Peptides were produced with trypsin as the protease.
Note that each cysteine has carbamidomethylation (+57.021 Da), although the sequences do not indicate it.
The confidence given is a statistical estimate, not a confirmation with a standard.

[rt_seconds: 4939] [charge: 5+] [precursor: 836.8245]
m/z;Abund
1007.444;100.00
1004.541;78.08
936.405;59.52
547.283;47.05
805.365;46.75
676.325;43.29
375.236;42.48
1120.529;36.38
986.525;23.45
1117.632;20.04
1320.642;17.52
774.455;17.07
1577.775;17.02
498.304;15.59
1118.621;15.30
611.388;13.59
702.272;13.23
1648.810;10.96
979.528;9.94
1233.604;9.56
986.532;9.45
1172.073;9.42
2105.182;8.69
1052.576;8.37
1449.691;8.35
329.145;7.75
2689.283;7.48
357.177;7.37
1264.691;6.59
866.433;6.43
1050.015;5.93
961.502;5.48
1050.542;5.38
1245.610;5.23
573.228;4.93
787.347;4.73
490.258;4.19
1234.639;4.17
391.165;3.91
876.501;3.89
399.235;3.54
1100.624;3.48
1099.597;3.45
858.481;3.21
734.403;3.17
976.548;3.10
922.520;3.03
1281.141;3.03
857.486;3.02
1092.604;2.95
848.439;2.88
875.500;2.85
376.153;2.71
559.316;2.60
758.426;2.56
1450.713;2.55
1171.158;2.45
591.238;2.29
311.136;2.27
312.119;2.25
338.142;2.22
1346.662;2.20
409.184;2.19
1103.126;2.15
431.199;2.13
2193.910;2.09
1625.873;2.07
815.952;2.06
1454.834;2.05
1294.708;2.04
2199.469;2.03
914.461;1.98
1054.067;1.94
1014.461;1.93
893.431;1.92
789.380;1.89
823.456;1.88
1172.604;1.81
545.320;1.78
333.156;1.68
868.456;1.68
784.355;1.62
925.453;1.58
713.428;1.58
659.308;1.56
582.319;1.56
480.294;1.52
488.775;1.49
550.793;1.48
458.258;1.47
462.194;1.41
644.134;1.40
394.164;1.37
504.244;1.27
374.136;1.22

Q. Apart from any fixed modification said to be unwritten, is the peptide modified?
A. None to report.

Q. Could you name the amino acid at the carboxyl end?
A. Arginine (R).

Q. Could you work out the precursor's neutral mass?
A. 4179.086 Da; that is (m/z − 1.00728) times 5.

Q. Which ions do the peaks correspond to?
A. 311.14 (QEA-H2O internal); 329.15 (QEA internal); 333.16 (AFN internal); 357.18 (VQE internal); 375.24 (y3); 399.24 (b4); 409.18 (EAHA internal); 458.26 (KESL internal); 462.19 (EAFN internal); 480.29 (b5-H2O); 490.26 (y4); 498.30 (b5); 504.24 (FVQE internal); 547.28 (y5); 550.79 (b10-NH3^2); 559.32 (b10^2); 611.39 (b6); 659.31 (y6-NH3); 676.33 (y6); 774.46 (b7); 787.35 (y7-H2O); 805.37 (y7); 857.49 (b8-H2O); 858.48 (b8-NH3); 868.46 (b23^3); 875.50 (b8); 893.43 (y16^2); 936.41 (y8); 976.55 (a9); 986.53 (b9-H2O); 1004.54 (b9); 1007.44 (y9); 1050.02 (y19^2); 1099.60 (b10-H2O); 1117.63 (b10); 1120.53 (y10); 1233.60 (y11); 1264.69 (b11); 1320.64 (y12); 1346.66 (y35^3); 1449.69 (y13); 1577.78 (y14); 1648.81 (y15); 2689.28 (y24)

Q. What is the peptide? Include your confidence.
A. AAQKVLYTEIFVQEAFNEIEAHAKESLIAMEEGDSLR, very strong